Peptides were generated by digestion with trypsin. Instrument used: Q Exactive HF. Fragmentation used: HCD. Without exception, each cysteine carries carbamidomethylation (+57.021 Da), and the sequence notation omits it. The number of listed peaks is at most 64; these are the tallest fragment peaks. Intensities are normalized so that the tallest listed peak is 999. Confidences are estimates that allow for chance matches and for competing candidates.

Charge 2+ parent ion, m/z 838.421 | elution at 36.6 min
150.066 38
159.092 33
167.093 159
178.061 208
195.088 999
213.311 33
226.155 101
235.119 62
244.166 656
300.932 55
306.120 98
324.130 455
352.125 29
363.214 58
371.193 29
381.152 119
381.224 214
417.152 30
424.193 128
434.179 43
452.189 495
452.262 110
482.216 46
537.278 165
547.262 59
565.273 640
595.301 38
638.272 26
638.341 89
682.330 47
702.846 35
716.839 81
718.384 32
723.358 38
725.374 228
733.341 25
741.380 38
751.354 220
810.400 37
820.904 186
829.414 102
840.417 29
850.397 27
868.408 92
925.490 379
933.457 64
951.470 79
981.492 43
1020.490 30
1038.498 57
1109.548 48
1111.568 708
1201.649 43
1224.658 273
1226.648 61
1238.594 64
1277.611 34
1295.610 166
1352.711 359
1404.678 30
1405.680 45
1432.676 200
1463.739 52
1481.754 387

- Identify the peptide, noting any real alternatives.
  GHEGAIWSISWAHPK
Estimated confidence: very strong

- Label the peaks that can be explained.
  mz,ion
159.092,imm W
167.093,a(2)
195.088,b(2)
226.155,y(2)-H2O
235.119,HP internal
244.166,y(2)
306.120,b(3)-H2O
324.130,b(3)
363.214,y(3)-H2O
371.193,EGAI internal
381.152,b(4)
381.224,y(3)
424.193,a(5)
434.179,b(5)-H2O
452.189,b(5)
452.262,y(4)
482.216,SWAH internal
537.278,a(6)
547.262,b(6)-H2O
565.273,b(6)
638.341,y(5)
716.839,b(13)(2+)
723.358,a(7)
725.374,y(6)
733.341,b(7)-H2O
741.380,y(13)(2+)
751.354,b(7)
829.414,prec-H2O(2+)
925.490,y(8)
933.457,b(9)-H2O
951.470,b(9)
1020.490,b(10)-H2O
1038.498,b(10)
1111.568,y(9)
1224.658,y(10)
1277.611,b(12)-H2O
1295.610,b(12)
1352.711,y(12)
1404.678,a(13)
1405.680,a(13)+i
1432.676,b(13)
1463.739,y(13)-H2O
1481.754,y(13)

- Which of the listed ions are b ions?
  b2, b3, b4, b5, b6, b7, b9, b10, b12 and b13.

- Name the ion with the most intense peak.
  m/z: 195.088 | Ion: b(2) | Description: the first 2 residues (GH), charge 1+

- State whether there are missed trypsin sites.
  None were missed.

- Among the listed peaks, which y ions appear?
  y2, y3, y4, y5, y6, y8, y9, y10, y12 and y13.